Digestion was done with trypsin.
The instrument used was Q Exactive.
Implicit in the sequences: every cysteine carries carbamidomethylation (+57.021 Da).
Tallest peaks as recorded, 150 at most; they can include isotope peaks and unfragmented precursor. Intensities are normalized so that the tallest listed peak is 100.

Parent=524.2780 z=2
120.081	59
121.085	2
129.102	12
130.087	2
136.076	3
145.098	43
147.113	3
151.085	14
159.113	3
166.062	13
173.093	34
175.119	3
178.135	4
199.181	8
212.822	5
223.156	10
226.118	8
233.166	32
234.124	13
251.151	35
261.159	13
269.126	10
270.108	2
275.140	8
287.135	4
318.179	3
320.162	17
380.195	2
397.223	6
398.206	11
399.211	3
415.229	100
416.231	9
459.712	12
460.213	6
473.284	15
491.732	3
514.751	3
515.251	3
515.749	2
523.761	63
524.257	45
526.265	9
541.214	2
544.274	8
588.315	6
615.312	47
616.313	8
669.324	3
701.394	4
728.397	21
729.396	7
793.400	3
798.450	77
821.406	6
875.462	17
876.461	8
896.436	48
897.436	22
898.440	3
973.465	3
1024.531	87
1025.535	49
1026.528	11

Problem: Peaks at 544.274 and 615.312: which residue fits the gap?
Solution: The observed gap, 71.038, agrees with the residue mass of alanine (A), 71.037.

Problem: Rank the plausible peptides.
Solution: TAFIAEPGNK (0.99)

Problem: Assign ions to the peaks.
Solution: y_4 415.229; Imm-F 120.081; y_6 615.312; a_2 145.098; b_2 173.093; y_7 728.397; b_3 320.162; y_8 875.462; y_2 261.159; y_1-H2O 129.102; y_4-NH3 398.206; internal PGN 269.126; y_4 M+1 416.231; y_5-H2O 526.265; y_6 M+1 616.313; y_8 M+1 876.461; y_5 544.274; y_7 M+1 729.396; y_4-H2O 397.223; y_1 147.113; y_3 318.179; y_4-NH3 M+1 399.211; y_1-NH3 130.087; Imm-F M+1 121.085
Probably mixed in: LHPIDGALGR, 2+, precursor 524.80. Ions: y_1 175.119; b_2 251.151; y_5 473.284; y_6 588.315; y_7 701.394; y_8 798.450